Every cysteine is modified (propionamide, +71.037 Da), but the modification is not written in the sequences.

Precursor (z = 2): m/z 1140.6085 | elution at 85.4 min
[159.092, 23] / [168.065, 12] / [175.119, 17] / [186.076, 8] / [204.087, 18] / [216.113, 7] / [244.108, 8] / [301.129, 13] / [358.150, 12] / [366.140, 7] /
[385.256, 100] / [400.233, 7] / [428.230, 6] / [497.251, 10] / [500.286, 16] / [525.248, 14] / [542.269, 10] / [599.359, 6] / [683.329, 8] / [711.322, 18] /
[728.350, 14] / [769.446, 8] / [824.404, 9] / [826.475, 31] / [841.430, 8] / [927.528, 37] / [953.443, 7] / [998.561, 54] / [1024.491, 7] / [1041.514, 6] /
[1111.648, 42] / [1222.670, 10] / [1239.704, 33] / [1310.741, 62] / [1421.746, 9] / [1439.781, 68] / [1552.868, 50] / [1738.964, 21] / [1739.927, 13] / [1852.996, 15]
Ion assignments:
imm W	159.09
y1	175.12
internal-GW-CO	216.11
internal-GW	244.11
internal-WN	301.13
internal-GWN	358.15
y3	385.26
a4	400.23
b4	428.23
y4	500.29
b5-NH3	525.25
b5	542.27
y5	599.36
b6-NH3	711.32
b6	728.35
y7	769.45
b7-NH3	824.40
y8	826.48
b7	841.43
y9	927.53
b8-NH3	953.44
y10	998.56
b9-NH3	1024.49
b9	1041.51
y11	1111.65
y12-NH3	1222.67
y12	1239.70
y13	1310.74
y14	1439.78
y15	1552.87
y16	1738.96
y17	1853.00
ID: ALGWNWLEAQLATGGLVDPIR (99%)
Monoisotopic mass: 2279.2063 Da | Error: -1.7 ppm | Explained intensity: 90% | Bond coverage: 15 of 20 | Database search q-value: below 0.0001 | Source protein: Epiplakin 1 (EPPK1, A0A3Q1LMV9) | Position in protein: 144-164 | Organism: Bos taurus | Measured neutral mass: 2279.202 Da | Order taken from the database: A1-W4, G15-L16, P19-I20

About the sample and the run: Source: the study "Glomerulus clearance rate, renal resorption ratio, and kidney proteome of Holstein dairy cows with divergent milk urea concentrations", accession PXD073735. Sample origin: Bos taurus. Peptides were generated by digestion with trypsin. Run on Q Exactive HF.